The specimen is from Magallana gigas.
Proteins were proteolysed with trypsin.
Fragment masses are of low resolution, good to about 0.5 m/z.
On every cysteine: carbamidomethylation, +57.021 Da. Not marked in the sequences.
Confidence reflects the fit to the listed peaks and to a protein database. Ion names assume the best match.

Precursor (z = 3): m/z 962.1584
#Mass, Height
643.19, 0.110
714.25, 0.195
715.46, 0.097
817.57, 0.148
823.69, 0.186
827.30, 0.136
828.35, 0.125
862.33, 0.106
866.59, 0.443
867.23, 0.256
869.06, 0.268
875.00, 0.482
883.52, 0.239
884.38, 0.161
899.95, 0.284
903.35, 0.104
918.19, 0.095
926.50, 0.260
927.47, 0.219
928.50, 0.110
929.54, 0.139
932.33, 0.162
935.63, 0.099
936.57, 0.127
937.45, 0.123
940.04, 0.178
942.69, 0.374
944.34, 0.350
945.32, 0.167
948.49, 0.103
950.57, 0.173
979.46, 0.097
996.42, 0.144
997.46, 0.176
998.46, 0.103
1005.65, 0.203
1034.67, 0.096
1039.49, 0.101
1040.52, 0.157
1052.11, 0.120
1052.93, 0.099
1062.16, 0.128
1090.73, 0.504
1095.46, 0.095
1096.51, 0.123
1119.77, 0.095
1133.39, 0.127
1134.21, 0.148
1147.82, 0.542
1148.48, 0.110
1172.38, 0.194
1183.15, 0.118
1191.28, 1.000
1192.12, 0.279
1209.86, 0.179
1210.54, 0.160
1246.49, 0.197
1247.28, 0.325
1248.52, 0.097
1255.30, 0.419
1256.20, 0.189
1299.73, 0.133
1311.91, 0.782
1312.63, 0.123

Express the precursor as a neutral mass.
Multiplying (m/z − 1.00728) by 3 gives a neutral mass of 2883.453 Da.

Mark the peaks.
y8 = 932.33; y15++ = 883.52; y16++ = 940.04; y17++ = 1005.65; y18++ = 1062.16; y20++ = 1147.82; y21++ = 1191.28; y22++ = 1255.30; y23++ = 1311.91; y23+++ = 875.00; b18++ = 1034.67; b22-H2O++ = 1247.28; y7 or y14-H2O++ = 817.57

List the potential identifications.
* VYLQSGNLMLNITDKDFDSNLENLK (confidence 90%)

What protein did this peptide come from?
Prohibitin (A0A8W8K2D6), residues 41 to 65.